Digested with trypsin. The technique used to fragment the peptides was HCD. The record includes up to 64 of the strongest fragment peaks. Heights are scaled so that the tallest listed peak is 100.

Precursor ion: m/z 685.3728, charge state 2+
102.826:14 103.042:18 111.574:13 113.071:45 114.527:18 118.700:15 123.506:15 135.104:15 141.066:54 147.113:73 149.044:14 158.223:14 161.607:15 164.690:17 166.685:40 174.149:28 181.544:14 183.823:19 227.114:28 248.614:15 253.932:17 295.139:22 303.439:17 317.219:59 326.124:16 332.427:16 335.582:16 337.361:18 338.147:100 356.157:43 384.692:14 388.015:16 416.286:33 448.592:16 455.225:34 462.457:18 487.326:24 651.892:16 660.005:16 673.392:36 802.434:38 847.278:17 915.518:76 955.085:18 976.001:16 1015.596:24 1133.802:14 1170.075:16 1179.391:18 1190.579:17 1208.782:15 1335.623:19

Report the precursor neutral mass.
Using (m/z − 1.00728) × 2, the mass is 1368.731 Da.

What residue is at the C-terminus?
It is lysine (K).

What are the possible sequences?
[+43.0058]-PSQVLEGEAVGIK - 99%

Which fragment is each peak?
147.113 y1; 317.219 y3; 416.286 y4; 487.326 y5; 673.392 y7; 802.434 y8; 915.518 y9; 141.066 b1; 356.157 b3; 455.225 b4; 338.147 b3-H2O; 113.071 a1

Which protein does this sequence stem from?
Integrin alpha-7 (ITGA7, Q13683), residues 469 to 481.